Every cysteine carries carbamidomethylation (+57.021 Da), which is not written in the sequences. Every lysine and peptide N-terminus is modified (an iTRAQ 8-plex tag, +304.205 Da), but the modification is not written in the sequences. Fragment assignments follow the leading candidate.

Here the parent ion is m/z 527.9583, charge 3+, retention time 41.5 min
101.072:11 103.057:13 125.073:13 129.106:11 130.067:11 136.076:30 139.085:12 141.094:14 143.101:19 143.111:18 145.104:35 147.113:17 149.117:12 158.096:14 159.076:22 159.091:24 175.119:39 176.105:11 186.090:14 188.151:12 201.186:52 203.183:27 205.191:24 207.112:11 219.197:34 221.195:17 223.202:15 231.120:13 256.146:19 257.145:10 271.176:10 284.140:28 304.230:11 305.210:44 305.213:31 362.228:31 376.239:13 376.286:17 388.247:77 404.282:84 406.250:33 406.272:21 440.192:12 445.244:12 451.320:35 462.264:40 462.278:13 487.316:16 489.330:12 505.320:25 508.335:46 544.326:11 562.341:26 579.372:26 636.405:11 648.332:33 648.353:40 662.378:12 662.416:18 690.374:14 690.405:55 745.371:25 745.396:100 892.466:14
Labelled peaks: immonium W = 159.09, y1 = 175.12, y2-NH3 = 271.18, cleaved tag = 305.21, a1 = 376.29, b1 = 404.28, y4-NH3 = 445.24, y4 = 462.26, b2-H2O = 487.32, b2 = 505.32, b3 = 562.34, y5 = 648.35, b4 = 690.41, y6 = 745.40, y7 = 892.47
Best match: VTGQFPWSSLR, 99%
Elemental formula: C66[13C]7H112N19[15N]O19
Calculated mass: 1580.8618 Da
Bond coverage: 8 of 10
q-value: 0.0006
Source protein: POTRA domain-containing protein (SAMM50, A0ABI7YEQ9)
Protein positions: 195-205
Taxon: Felis catus
Residues whose order the peaks leave open: S8-L10

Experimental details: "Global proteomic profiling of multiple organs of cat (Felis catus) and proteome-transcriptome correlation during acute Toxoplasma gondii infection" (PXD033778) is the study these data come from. The sample is from Felis catus. Experimental condition: time: 7 days post-infection. Digestion: trypsin. Acquisition instrument: TripleTOF 5600.